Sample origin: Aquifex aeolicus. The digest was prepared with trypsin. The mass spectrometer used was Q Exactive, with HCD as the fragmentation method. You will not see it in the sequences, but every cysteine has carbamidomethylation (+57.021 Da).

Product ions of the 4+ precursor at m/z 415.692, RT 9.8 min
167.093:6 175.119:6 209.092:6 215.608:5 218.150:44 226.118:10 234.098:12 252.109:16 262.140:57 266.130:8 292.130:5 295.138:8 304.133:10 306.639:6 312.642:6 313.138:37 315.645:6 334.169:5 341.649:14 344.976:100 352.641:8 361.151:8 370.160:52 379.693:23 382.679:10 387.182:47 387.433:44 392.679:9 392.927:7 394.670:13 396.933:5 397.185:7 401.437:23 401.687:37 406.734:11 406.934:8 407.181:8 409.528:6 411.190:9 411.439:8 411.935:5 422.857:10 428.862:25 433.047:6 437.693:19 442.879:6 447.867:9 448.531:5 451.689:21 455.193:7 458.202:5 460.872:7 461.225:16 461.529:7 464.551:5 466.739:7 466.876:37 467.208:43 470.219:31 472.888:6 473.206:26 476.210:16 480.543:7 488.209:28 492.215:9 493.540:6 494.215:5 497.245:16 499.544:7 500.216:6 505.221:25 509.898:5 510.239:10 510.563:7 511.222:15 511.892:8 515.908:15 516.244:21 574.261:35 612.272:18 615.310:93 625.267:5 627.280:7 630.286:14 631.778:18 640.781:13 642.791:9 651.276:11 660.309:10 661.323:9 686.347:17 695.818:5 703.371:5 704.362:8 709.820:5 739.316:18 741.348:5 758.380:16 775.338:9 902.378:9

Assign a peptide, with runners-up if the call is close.
#1 GGHSREDYPQRDDK: 0.99

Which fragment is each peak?
b(3)-H2O at 234.10; b(3) at 252.11; y(2) at 262.14; b(6)-NH3(2+) at 304.13; b(6)(2+) at 312.64; b(7)-H2O(2+) at 361.15; b(7)(2+) at 370.16; y(6)(2+) at 379.69; y(12)(4+) at 387.18; y(12)(4+) isotope at 387.43; y(13)(4+) at 401.44; y(13)(4+) isotope at 401.69; prec-H2O(4+) at 411.19; prec-NH3(4+) at 411.44; b(8)(2+) at 451.69; y(7)(2+) at 461.23; b(12)(3+) at 466.88; b(12)(3+) isotope at 467.21; y(11)(3+) at 470.22; internal-SRED at 488.21; internal-PQRD at 497.25; b(9)(2+) at 500.22; b(13)(3+) at 505.22; internal-HSRE at 510.24; y(12)(3+) at 515.91; y(4)-NH3 at 516.24; y(9)-H2O(2+) at 574.26; internal-PQRDD at 612.27; y(5) at 661.32; y(11)-H2O(2+) at 695.82; b(7) at 739.32; y(6)-NH3 at 741.35; y(6) at 758.38; b(8) at 902.38